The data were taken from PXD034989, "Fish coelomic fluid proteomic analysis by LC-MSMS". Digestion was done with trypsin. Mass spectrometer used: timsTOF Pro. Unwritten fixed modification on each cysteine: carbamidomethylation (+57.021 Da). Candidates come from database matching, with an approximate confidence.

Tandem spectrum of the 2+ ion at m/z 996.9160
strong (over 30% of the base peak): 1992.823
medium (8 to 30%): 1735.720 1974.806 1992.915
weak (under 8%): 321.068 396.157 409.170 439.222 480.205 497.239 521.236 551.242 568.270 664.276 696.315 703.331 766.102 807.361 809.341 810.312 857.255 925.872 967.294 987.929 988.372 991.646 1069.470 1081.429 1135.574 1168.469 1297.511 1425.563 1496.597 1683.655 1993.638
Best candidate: QEPAAAQESGDVCEDCVK
Assignment confidence: good
Modifications: only the fixed ones; Molecular formula: C78H125N23O34S2; Precursor mass error: -1.3 ppm; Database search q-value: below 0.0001; Precursor neutral mass: 1991.817 Da
Peaks accounted for: y4 (521.236); y6 +CE (810.312); y9 +GDV (1081.429); y10 +S (1168.469); y11 +E (1297.511); y12 +Q (1425.563); y13 +A (1496.597); y16 +PAA (1735.720); b5 (497.239); b6 +A (568.270); b4-NH3 (409.170); b5-NH3 (480.205); b6-NH3 (551.242); b8-H2O (807.361); precursor-H2O 2+ (987.929); precursor (1992.823)